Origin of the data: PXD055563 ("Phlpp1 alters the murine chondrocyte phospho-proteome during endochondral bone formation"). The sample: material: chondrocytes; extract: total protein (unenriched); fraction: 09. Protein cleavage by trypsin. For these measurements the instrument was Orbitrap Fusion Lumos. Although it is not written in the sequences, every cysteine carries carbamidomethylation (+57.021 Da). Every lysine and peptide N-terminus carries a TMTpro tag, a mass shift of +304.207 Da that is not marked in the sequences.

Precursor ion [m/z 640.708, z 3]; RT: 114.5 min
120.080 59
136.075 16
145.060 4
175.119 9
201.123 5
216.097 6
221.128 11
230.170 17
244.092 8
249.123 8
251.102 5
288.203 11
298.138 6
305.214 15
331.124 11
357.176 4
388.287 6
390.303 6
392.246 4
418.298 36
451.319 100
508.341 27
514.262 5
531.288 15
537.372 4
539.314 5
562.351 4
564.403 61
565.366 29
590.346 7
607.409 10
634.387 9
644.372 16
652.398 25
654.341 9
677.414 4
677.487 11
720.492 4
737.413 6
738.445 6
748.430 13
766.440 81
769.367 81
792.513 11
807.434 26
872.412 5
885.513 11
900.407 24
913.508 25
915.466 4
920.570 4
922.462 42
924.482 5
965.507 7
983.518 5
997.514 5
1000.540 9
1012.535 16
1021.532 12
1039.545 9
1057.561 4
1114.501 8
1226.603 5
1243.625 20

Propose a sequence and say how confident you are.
{"LFSNFSGADLLK": "confident"}

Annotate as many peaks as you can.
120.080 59 imm(F)
136.075 16 ?
145.060 4 internal SG
175.119 9 ?
201.123 5 ?
216.097 6 internal SGA
221.128 11 ?
230.170 17 ?
244.092 8 internal GAD
249.123 8 ?
251.102 5 ?
288.203 11 ?
298.138 6 ?
305.214 15 whole tag
331.124 11 internal SGAD
357.176 4 internal GADL
388.287 6 ?
390.303 6 a1
392.246 4 ?
418.298 36 b1
451.319 100 y1
508.341 27 ?
514.262 5 ?
531.288 15 ?
537.372 4 a2
539.314 5 ?
562.351 4 ?
564.403 61 y2
565.366 29 b2
590.346 7 ?
607.409 10 ?
634.387 9 b3-H2O
644.372 16 ?
652.398 25 b3
654.341 9 ?
677.414 4 ?
677.487 11 y3
720.492 4 ?
737.413 6 ?
738.445 6 a4
748.430 13 b4-H2O
766.440 81 b4
769.367 81 ?
792.513 11 y4
807.434 26 ?
872.412 5 ?
885.513 11 a5
900.407 24 ?
913.508 25 b5
915.466 4 ?
920.570 4 y6
922.462 42 ?
924.482 5 ?
965.507 7 ?
983.518 5 b6-NH3
997.514 5 ?
1000.540 9 b6
1012.535 16 ?
1021.532 12 ?
1039.545 9 b7-H2O
1057.561 4 b7
1114.501 8 ?
1226.603 5 b9-NH3
1243.625 20 b9
Likely also present: SDFDMVDYLNELR (3+, m/z 640.98): y1 175.119, y2 288.203, y4 531.288, y5 644.372, b3 654.341, b4 769.367, y6 807.434, b5 900.407, y7 922.462, y8 1021.532, b7 1114.501